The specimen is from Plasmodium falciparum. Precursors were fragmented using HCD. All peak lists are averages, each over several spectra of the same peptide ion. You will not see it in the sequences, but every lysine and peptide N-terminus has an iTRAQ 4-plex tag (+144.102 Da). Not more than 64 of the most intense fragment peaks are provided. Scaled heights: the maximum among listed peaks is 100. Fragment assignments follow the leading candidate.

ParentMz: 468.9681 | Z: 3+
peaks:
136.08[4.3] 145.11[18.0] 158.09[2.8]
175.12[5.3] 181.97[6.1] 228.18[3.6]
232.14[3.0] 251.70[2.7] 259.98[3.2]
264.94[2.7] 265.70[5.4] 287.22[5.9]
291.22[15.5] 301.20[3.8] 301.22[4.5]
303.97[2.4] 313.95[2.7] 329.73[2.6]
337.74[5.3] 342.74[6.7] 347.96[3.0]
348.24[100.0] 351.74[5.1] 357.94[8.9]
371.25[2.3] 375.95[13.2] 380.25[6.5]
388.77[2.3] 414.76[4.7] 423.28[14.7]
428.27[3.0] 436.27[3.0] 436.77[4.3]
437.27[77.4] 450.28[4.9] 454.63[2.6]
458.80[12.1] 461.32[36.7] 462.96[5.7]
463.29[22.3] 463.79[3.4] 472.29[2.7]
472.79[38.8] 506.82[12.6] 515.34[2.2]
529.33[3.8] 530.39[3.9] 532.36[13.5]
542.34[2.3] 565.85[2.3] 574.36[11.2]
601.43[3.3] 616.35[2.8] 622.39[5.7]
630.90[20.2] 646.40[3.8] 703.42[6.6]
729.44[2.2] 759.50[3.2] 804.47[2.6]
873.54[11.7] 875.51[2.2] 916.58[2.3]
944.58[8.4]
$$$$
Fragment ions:
y1+: 291.22
y2+: 348.24
y3+: 461.32
y4+: 532.36
y5+: 646.40
y6+: 703.42
y7+: 804.47
y8+: 875.51
y9++: 574.36
b2+: 530.39
b2++: 265.70
b3+: 601.43
b3++: 301.22
b4++: 351.74
b5+: 759.50
b5++: 380.25
b6+: 873.54
b6++: 437.27
b7+: 944.58
b7++: 472.79
b8++: 529.33
y9-NH3++: 565.85
b4-H2O++: 342.74
b5-H2O++: 371.25
b6-H2O++: 428.27
b7-H2O++: 463.79
a7+: 916.58
p-H2O+++: 462.96
p-NH3+++: 463.29
whole tag: 145.11
Peptide: IKATGNAIGK - 0.99
PTMs: only the fixed ones
Chemical formula: C54[13C]9H113N16[15N]3O16
Share of listed intensity explained: 70%
Bond coverage: 9 of 9
Protein: DNA/RNA-binding protein ALBA1 (ALBA1, Q8IAX8)
Protein positions: 42-51
Stretches of unproven order: none